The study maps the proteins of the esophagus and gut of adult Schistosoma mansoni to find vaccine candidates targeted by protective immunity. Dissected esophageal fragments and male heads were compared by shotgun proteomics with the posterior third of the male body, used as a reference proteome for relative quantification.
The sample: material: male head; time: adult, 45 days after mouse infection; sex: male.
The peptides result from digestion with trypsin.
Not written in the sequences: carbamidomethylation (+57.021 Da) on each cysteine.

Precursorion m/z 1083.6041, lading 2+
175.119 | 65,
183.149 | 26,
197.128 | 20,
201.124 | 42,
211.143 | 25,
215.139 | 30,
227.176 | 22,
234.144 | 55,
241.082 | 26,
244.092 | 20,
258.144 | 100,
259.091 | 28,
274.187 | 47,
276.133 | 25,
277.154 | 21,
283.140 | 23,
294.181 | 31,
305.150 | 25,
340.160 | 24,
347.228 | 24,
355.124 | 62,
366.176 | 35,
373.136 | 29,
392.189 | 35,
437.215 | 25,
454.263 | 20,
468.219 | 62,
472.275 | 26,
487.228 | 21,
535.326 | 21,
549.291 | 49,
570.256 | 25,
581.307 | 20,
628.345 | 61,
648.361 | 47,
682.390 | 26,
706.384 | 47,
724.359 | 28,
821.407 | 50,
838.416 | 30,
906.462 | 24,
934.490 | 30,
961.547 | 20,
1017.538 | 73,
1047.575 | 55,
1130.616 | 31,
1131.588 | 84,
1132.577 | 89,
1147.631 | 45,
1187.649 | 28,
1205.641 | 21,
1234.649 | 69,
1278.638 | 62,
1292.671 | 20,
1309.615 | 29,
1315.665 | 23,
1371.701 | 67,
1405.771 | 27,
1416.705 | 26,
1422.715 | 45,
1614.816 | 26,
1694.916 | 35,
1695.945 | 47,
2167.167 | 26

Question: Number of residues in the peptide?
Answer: Residues: 21.

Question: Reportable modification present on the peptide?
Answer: No.

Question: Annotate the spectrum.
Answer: 234.144: y2 +SK, 347.228: y3 +I, 549.291: y5 +SD, 648.361: y6 +V, 961.547: y9 +SLI, 1147.631: y11 +AD, 1234.649: y12 +S, 1371.701: y13 +H, 1694.916: y16 +PIL, 258.144: b3 +SGL, 472.275: b5 +LT, 1205.641: b12, 1292.671: b13 +S, 1405.771: b14 +L, 1130.616: y11-NH3, 454.263: b5-H2O, 1187.649: b12-H2O

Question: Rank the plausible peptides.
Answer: SGLLTPILHSADSLIVSDISK - firm, 99%

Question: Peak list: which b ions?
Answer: b3, b5, b12, b13 and b14.

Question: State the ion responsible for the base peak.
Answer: The ion at m/z 258.144 is b3, corresponding to the first 3 residues (SGL), charge 1+.

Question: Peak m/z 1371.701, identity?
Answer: The ion observed at m/z 1371.701 is y13. It represents the last 13 residues (HSADSLIVSDISK), charge 1+.